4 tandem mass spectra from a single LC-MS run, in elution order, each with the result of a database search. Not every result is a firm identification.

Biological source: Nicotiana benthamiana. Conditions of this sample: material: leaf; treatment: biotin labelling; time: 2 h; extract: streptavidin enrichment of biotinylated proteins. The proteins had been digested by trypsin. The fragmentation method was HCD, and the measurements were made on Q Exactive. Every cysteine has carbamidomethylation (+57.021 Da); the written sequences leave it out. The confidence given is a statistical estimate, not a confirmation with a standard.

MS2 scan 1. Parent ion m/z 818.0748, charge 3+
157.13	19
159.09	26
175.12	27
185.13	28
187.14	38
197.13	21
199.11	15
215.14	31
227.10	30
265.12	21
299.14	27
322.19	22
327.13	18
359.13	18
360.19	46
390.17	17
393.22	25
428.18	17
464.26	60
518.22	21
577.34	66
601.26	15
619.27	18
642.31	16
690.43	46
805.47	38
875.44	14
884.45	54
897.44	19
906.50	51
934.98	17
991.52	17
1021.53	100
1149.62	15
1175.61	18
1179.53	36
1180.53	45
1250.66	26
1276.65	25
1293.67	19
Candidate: no reliable match
Measured neutral mass: 2451.203 Da

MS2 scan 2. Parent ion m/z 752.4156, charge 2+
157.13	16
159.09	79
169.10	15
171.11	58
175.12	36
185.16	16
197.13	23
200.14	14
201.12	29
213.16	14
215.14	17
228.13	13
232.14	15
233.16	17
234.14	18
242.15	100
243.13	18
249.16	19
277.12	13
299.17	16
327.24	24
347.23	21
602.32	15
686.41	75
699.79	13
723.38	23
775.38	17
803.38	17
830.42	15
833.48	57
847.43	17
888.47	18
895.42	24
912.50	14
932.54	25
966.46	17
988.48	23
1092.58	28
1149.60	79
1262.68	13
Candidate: LGALGCVFPEILSK
Probability correct: 0.99
Modified residues: only the fixed ones; Matched intensity: 51%; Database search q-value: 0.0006; Measured neutral mass: 1502.817 Da
Assignments:
157.13	16	?
159.09	79	?
169.10	15	?
171.11	58	b2
175.12	36	?
185.16	16	?
197.13	23	?
200.14	14	?
201.12	29	int. LS
213.16	14	?
215.14	17	int. EI-CO
228.13	13	?
232.14	15	?
233.16	17	?
234.14	18	y2
242.15	100	b3
243.13	18	int. EI
249.16	19	?
277.12	13	?
299.17	16	int. GALG
327.24	24	?
347.23	21	y3
602.32	15	?
686.41	75	y6
699.79	13	?
723.38	23	?
775.38	17	?
803.38	17	?
830.42	15	?
833.48	57	y7
847.43	17	?
888.47	18	?
895.42	24	?
912.50	14	?
932.54	25	y8
966.46	17	?
988.48	23	?
1092.58	28	y9
1149.60	79	y10
1262.68	13	y11

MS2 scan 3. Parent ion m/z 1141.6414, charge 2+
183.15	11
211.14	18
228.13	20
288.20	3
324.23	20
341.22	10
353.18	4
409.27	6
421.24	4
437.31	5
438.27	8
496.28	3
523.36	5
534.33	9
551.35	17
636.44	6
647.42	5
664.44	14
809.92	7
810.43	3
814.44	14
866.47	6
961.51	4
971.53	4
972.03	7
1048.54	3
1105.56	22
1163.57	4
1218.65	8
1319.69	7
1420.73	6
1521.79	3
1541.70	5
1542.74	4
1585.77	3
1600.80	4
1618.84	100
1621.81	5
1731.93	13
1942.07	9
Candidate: LNLPILPTTTIGSFPQTAELR
Probability correct: 0.75
Next best: other 0.25
Measured neutral mass: 2281.268 Da
Assignments:
183.15	11	int. LP-CO
211.14	18	int. LP
228.13	20	b2
288.20	3	y2
324.23	20	int. LPI
341.22	10	b3
353.18	4	?
409.27	6	?
421.24	4	b4-NH3
437.31	5	int. LPIL
438.27	8	b4
496.28	3	?
523.36	5	a5
534.33	9	b5-NH3
551.35	17	b5
636.44	6	a6
647.42	5	b6-NH3
664.44	14	b6
809.92	7	y15 2+
810.43	3	?
814.44	14	y7
866.47	6	y16 2+
961.51	4	y8
971.53	4	y18 2+
972.03	7	y18 2+ 13C
1048.54	3	y9
1105.56	22	y10
1163.57	4	?
1218.65	8	y11
1319.69	7	y12
1420.73	6	y13
1521.79	3	y14
1541.70	5	?
1542.74	4	?
1585.77	3	?
1600.80	4	?
1618.84	100	y15
1621.81	5	?
1731.93	13	y16
1942.07	9	y18

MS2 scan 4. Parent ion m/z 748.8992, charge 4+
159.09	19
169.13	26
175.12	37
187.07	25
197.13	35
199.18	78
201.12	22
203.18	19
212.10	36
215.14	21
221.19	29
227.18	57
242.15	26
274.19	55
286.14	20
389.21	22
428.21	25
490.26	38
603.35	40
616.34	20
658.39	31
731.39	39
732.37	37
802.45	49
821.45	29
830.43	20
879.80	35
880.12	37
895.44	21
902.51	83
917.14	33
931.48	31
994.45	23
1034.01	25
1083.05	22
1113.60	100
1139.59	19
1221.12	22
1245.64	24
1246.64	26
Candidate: LLEPVYLVEIQAPEQALGGIYGVLNQK, carrying a calcium ion in place of two protons (+37.947 Da) at an undetermined site
Probability correct: 0.40
Next best: other 0.60
Measured neutral mass: 2991.568 Da
Assignments:
159.09	19	?
169.13	26	?
175.12	37	?
187.07	25	?
197.13	35	?
199.18	78	a2
201.12	22	?
203.18	19	?
212.10	36	?
215.14	21	?
221.19	29	?
227.18	57	b2
242.15	26	int. ALG
274.19	55	?
286.14	20	?
389.21	22	y3
428.21	25	?
490.26	38	?
603.35	40	?
616.34	20	?
658.39	31	y6
731.39	39	?
732.37	37	?
802.45	49	?
821.45	29	y7
830.43	20	?
879.80	35	?
880.12	37	?
895.44	21	?
902.51	83	?
917.14	33	?
931.48	31	?
994.45	23	?
1034.01	25	?
1083.05	22	y20 2+
1113.60	100	?
1139.59	19	y21 2+
1221.12	22	y22 2+
1245.64	24	?
1246.64	26	?